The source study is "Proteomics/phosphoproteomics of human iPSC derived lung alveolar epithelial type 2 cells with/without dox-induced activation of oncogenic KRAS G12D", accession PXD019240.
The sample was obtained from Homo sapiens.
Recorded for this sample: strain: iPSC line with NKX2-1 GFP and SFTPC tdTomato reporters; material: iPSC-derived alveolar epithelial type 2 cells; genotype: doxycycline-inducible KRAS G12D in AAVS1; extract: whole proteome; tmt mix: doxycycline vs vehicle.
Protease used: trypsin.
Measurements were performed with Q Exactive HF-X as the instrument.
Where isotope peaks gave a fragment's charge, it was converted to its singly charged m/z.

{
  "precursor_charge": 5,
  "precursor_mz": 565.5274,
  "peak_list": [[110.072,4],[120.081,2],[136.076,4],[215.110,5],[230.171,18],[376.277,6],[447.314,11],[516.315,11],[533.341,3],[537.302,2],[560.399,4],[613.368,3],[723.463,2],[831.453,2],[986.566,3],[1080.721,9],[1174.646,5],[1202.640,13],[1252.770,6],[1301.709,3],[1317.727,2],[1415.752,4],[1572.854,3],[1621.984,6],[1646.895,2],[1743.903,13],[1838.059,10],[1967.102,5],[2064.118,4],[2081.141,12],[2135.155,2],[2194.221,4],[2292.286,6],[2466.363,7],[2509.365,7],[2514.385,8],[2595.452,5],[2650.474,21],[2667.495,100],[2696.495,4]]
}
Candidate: (tmt)-FRPLNESEVNRGDK(tmt)YIAK(tmt), secure
Modified residues: a TMT 6/10/11-plex tag on the N-terminus, a TMT 6/10/11-plex tag on K14 and a TMT 6/10/11-plex tag on K18 | Error: -0.2 ppm | Matched intensity: 47% | Backbone bonds with an ion: 15 of 17 | From protein: Kinesin-1 heavy chain (KIF5B, P33176) | Protein positions: 15-32 | Protein's organism: Homo sapiens | Neutral mass: 2822.601 Da
Explained peaks:
* 376.277 = y(1)
* 447.314 = y(2)
* 560.399 = y(3)
* 723.463 = y(4)
* 1080.721 = y(5)
* 1252.770 = y(7)
* 1621.984 = y(10)
* 1838.059 = y(12)
* 1967.102 = y(13)
* 2081.141 = y(14)
* 2194.221 = y(15)
* 533.341 = b(2)
* 986.566 = b(6)
* 537.302 = b(7)++
* 1202.640 = b(8)
* 1301.709 = b(9)
* 1415.752 = b(10)
* 1743.903 = b(13)
* 2064.118 = y(14)-NH3
* 516.315 = b(2)-NH3
* 1174.646 = a(8)
* 120.081 = immonium F
* 136.076 = immonium Y
* 230.171 = tag ion